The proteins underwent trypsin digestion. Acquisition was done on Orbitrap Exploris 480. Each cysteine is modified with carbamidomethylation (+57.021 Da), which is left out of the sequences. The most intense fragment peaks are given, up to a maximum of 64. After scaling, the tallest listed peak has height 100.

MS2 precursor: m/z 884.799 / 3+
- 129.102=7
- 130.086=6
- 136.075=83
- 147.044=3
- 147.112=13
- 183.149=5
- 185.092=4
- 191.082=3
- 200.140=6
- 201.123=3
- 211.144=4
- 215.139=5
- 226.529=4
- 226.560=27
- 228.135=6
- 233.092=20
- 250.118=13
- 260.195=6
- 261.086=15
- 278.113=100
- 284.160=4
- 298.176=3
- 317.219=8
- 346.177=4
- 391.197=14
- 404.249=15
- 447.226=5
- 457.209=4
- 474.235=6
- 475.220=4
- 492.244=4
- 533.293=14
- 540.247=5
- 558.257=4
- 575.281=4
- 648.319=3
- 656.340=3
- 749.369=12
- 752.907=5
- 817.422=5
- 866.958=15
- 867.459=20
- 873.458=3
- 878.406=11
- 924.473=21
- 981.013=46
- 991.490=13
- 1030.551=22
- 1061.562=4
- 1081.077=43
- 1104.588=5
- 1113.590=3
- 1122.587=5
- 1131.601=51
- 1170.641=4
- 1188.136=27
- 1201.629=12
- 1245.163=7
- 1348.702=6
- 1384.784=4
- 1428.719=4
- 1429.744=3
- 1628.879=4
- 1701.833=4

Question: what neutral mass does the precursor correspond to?
2651.375 Da; that is (m/z − 1.00728) times 3.

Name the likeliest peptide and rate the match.
YNLTTVLDVERFPIIETDESGIK
Chance of being right: 99%
Lower-ranked matches: nothing close

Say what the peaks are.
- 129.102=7 [y1-H2O]
- 130.086=6 [y1-NH3]
- 136.075=83 [imm. Y]
- 147.044=3 [none]
- 147.112=13 [y1]
- 183.149=5 [int(PI-CO)]
- 185.092=4 [none]
- 191.082=3 [none]
- 200.140=6 [int(NL-CO)]
- 201.123=3 [int(TV)]
- 211.144=4 [int(PI)]
- 215.139=5 [int(LT)]
- 226.529=4 [none]
- 226.560=27 [none]
- 228.135=6 [int(NL)]
- 233.092=20 [none]
- 250.118=13 [a2]
- 260.195=6 [y2]
- 261.086=15 [b2-NH3]
- 278.113=100 [b2]
- 284.160=4 [none]
- 298.176=3 [none]
- 317.219=8 [y3]
- 346.177=4 [none]
- 391.197=14 [b3]
- 404.249=15 [y4]
- 447.226=5 [none]
- 457.209=4 [none]
- 474.235=6 [b4-H2O]
- 475.220=4 [b4-NH3]
- 492.244=4 [b4]
- 533.293=14 [y5]
- 540.247=5 [none]
- 558.257=4 [none]
- 575.281=4 [b5-H2O]
- 648.319=3 [y6]
- 656.340=3 [none]
- 749.369=12 [y7]
- 752.907=5 [y13++]
- 817.422=5 [y14++]
- 866.958=15 [y15++]
- 867.459=20 [y15++ iso1]
- 873.458=3 [none]
- 878.406=11 [y8]
- 924.473=21 [y16++]
- 981.013=46 [y17++]
- 991.490=13 [y9]
- 1030.551=22 [y18++]
- 1061.562=4 [none]
- 1081.077=43 [y19++]
- 1104.588=5 [y10]
- 1113.590=3 [none]
- 1122.587=5 [y20-H2O++]
- 1131.601=51 [y20++]
- 1170.641=4 [none]
- 1188.136=27 [y21++]
- 1201.629=12 [y11]
- 1245.163=7 [y22++]
- 1348.702=6 [y12]
- 1384.784=4 [none]
- 1428.719=4 [none]
- 1429.744=3 [none]
- 1628.879=4 [none]
- 1701.833=4 [none]

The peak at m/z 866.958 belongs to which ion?
The m/z 866.958 peak is y15++, meaning the last 15 residues (VERFPIIETDESGIK), charge 2+.

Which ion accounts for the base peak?
At m/z 278.113 the ion is b2, which denotes the first 2 residues (YN), charge 1+.